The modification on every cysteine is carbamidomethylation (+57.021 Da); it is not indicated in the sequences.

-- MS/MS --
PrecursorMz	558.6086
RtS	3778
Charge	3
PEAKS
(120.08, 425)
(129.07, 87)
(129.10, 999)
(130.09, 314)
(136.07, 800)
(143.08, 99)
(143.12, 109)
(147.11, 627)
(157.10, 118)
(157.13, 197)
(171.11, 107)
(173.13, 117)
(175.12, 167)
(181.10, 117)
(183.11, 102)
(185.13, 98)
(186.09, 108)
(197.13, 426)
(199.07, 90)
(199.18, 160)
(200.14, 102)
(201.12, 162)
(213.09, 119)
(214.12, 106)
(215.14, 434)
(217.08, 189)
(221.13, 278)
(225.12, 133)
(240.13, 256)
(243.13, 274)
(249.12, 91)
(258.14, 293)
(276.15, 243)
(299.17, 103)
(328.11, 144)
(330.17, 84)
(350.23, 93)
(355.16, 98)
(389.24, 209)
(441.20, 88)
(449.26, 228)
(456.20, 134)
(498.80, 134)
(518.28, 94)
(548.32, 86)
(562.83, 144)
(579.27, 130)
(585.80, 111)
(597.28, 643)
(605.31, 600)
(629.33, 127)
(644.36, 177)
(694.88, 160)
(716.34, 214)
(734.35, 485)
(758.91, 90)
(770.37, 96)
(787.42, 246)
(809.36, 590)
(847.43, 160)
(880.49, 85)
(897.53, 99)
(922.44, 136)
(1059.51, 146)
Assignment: Q[+0.9840]LEKDPN[+0.9840]LESELEK
Confidence in the match: 95%
Modified residues: deamidation on Q1 and deamidation on N7
Mass error: -0.2 ppm
Intensity explained: 54%
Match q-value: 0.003
Neutral mass: 1672.804 Da
Order taken from the database: Q1-L2, E3-D5, P6-N7
Assigned peaks:
mz,ion
129.10,y(1)-H2O
130.09,y(1)-NH3
147.11,y(1)
199.07,int ES-H2O
213.09,int DP
215.14,a(2)
217.08,int ES
225.12,b(2)-H2O
243.13,b(2)
258.14,y(2)-H2O
276.15,y(2)
328.11,int DPN[+0.9840]
330.17,int LES
389.24,y(3)
441.20,int DPN[+0.9840]L
456.20,int KDPN[+0.9840]
518.28,y(4)
597.28,b(5)-H2O
605.31,y(5)
716.34,y(12)(2+)
734.35,y(6)
809.36,b(7)-H2O
847.43,y(7)
922.44,b(8)-H2O
1059.51,y(9)

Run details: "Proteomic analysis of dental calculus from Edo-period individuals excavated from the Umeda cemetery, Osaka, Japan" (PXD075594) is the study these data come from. Palaeoproteomic analysis of dental calculus from premodern commoners buried in an urban cemetery, used to identify dietary proteins and assess the accessibility of food items. Calculus from each individual was extracted separately, and EDTA and pellet fractions were analysed by LC-MS/MS alongside bone collagen stable isotope analysis. Sample details: organism: Homo sapiens; material: dental calculus (archaeological). The enzyme used for digestion was trypsin. Instrument: Q Exactive Plus, HCD.